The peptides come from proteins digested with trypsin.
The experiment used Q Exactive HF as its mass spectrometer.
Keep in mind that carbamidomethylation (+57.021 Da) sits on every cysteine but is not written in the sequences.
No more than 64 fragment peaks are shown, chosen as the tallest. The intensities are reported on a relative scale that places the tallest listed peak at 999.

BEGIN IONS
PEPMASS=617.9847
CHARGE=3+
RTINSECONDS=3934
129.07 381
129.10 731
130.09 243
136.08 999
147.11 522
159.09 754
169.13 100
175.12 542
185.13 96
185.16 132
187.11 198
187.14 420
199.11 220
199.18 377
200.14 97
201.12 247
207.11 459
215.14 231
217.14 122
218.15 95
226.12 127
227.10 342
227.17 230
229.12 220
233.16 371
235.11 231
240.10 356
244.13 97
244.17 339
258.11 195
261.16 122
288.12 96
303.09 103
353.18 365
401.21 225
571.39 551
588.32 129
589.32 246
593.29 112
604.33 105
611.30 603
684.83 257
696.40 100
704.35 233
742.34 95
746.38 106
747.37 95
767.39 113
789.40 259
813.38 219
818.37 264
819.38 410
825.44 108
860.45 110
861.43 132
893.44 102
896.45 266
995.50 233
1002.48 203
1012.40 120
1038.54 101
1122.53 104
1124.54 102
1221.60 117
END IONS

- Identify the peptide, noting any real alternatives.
  EQLIFPEVEYDKVDK (99%)

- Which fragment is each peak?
  y1-H2O 129.10 | y1-NH3 130.09 | imm. Y 136.08 | y1 147.11 | b2-H2O 240.10 | y2-H2O 244.13 | b2 258.11 | b3-H2O 353.18 | y5 604.33 | y10++ 611.30 | y11++ 684.83 | b12++ 746.38 | y6 767.39 | y13-NH3++ 789.40 | y7 896.45 | y8 995.50 | y9 1124.54 | y10 1221.60

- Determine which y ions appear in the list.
  y1, y5, y6, y7, y8, y9, y10 and y11.

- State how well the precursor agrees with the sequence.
  Theoretical m/z 617.9840; mass error +1.1 ppm.

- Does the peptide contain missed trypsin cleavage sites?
  Missed sites: 1, after K12.

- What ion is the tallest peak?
  The peak at m/z 136.08 comes from imm. Y, that is, the immonium ion of tyrosine.